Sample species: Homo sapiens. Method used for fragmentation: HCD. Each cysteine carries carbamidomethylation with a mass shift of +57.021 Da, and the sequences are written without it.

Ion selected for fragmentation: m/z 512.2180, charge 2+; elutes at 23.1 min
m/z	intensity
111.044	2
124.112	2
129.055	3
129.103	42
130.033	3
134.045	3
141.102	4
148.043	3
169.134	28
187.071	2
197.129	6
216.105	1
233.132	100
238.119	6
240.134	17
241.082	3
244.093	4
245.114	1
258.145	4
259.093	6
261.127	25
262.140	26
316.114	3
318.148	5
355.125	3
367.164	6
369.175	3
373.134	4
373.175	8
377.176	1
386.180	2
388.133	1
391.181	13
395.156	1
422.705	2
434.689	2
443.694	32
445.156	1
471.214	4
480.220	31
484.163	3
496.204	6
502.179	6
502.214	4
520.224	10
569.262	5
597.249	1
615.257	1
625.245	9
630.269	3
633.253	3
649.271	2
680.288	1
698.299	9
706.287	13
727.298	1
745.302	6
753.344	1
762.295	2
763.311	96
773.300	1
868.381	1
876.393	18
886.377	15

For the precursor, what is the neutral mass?
Computed: 1022.421 Da. Method: (m/z − 1.00728) × 2.

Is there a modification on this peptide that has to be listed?
Yes. Modification entry: oxidation on M1.

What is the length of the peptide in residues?
Its length is 9 residues.

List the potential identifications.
{"M[+15.9949]LGGEEEKD": "99%"}

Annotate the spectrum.
134.05 y1; 262.14 y2; 391.18 y3; 520.22 y4; 649.27 y5; 706.29 y6; 763.31 y7; 876.39 y8; 261.13 b2; 318.15 b3; 633.25 b6; 762.30 b7; 245.11 y2-NH3; 373.18 y3-H2O; 502.21 y4-H2O; 745.30 y7-H2O; 197.13 b2-CH4SO; 698.30 b7-CH4SO; 233.13 a2; 480.22 p-CH4SO²⁺; 187.07 int. GE; 240.13 int. EK-H2O; 241.08 int. EE-H2O; 244.09 int. GGE; 258.15 int. EK; 259.09 int. EE; 316.11 int. GEE; 373.13 int. GGEE; 388.13 int. EEE; 445.16 int. GEEE

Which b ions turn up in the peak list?
b2, b3, b6 and b7.

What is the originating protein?
Complexin-2 (CPLX2, Q6PUV4), residues 19 to 27.

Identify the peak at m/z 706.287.
The ion y6 gives the peak at m/z 706.287; it corresponds to the last 6 residues (GEEEKD), charge 1+.